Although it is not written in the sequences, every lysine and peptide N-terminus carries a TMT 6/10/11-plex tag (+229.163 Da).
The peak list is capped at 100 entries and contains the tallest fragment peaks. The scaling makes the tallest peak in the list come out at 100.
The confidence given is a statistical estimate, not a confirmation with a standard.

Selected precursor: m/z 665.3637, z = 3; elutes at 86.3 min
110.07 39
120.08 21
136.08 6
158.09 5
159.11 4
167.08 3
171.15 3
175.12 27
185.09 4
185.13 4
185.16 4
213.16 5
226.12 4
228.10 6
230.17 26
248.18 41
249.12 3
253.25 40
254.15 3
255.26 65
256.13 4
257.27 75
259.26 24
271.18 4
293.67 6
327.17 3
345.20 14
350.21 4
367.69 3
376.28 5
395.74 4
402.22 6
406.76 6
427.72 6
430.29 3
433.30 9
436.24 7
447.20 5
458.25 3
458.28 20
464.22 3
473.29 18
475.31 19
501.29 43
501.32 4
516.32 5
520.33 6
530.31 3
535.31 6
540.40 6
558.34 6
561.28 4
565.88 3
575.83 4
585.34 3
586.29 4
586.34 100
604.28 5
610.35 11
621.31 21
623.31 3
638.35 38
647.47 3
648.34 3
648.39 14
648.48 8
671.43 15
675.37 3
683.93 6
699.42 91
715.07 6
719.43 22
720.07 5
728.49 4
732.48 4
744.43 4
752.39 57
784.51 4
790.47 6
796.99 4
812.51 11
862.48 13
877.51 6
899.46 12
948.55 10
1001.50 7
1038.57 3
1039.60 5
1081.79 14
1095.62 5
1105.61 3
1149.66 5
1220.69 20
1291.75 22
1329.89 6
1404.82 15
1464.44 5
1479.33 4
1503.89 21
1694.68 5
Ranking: {"DGVHNFFATFIEVLR": "almost certain, 99%"}
Molecular formula: C91[13C]4H141N22[15N]O24
Theoretical neutral mass: 1993.0624 Da
Error: +3.4 ppm
Intensity explained: 27%
Cleavages seen: 10 of 14
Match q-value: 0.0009
Species: Pisum sativum
Precursor neutral mass: 1993.069 Da
Peak labels:
y1 175.12
y4 516.32
y7 877.51
y8 948.55
y9 1095.62
b1 345.20
b2 402.22
b3 501.29
b4 638.35
b5 752.39
b6 899.46
y1-NH3 158.09
y2-NH3 271.18
b5-H2O(2+) 367.69
a3 473.29
a4 610.35
imm(H) 110.07
imm(F) 120.08
intact tag 230.17

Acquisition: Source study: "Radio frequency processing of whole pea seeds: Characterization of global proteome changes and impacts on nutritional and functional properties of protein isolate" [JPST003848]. Organism: Lathyrus oleraceus subsp. oleraceus. The sample: material: seed protein isolate. Protease: trypsin. The measurements were made on Q Exactive.